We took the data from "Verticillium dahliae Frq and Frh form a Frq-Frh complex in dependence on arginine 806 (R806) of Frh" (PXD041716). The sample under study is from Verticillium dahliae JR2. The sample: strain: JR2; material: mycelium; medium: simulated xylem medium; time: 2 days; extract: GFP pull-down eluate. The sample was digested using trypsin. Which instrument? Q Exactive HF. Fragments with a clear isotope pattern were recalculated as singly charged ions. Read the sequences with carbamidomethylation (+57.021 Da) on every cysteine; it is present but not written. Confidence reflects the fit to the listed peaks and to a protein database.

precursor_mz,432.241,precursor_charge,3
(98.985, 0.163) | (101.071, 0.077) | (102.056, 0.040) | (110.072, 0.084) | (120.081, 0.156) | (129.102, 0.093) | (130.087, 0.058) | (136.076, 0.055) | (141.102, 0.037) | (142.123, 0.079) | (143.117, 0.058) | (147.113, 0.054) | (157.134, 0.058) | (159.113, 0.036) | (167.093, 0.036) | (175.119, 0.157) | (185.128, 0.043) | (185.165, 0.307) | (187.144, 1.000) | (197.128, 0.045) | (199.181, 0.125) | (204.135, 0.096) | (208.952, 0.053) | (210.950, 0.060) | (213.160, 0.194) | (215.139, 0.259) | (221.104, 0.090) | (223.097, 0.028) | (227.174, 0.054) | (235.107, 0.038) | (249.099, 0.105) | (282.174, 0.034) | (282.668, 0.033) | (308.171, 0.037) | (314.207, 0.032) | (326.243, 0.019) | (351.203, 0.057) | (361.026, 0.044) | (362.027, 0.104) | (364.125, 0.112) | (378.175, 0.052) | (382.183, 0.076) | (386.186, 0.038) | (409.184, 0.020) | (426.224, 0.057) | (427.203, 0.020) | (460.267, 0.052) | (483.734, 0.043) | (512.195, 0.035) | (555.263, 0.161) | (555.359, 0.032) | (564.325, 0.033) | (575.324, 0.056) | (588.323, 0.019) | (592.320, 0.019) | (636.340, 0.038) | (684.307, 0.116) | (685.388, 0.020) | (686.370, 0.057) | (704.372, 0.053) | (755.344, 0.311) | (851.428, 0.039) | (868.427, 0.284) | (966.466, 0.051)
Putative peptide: TIVIIAEGAHDR (prob. 99%)
Calculated monoisotopic mass: 1293.7041 Da
Matched intensity: 57%
Backbone bonds with an ion: 8 of 11
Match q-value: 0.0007
Protein: ATP-dependent 6-phosphofructokinase (BJF96_g7859, A0A2J8BVE9)
Position in protein: 247-258
Protein's organism: Verticillium dahliae
Peak identities: 102.056 is immonium E, 110.072 is immonium H, 157.134 is int(IA-28), 175.119 is y1, 185.128 is int(IA), 185.165 is int(IV-28), 187.144 is a2, 197.128 is b2-18, 199.181 is int(II-28), 213.160 is int(IV), 215.139 is b2, 227.174 is int(II), 314.207 is b3, 326.243 is int(IVI), 378.175 is y7^2, 427.203 is y3, 555.263 is y5, 684.307 is y6, 755.344 is y7, 868.427 is y8